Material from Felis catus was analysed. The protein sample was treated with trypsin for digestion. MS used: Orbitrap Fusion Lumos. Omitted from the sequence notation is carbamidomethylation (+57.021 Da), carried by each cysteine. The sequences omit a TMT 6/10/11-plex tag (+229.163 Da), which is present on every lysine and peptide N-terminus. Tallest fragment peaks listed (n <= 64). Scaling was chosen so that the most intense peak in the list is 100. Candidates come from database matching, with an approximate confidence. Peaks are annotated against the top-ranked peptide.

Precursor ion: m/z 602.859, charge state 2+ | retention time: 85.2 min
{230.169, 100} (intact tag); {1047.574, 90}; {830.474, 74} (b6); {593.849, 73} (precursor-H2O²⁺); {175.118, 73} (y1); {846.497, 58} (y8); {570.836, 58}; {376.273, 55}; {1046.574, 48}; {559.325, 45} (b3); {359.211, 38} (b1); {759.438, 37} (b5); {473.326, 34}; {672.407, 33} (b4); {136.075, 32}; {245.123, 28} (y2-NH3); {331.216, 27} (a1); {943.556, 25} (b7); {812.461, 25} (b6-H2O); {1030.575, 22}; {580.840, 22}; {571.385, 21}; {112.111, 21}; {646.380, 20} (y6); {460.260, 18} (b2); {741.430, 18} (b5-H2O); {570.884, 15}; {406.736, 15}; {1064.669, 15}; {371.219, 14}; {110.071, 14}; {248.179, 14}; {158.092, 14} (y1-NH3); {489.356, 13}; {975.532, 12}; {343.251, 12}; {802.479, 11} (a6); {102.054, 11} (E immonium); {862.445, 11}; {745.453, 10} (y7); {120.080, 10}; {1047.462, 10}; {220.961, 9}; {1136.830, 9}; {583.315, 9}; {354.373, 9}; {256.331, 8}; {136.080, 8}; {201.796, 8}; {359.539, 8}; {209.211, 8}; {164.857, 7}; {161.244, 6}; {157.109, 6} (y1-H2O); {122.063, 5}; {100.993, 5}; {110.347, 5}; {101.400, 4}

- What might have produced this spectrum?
  ETVLSALSR - firm, 99%

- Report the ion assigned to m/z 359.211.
  At m/z 359.211: b1, corresponding to the first residue (E), charge 1+.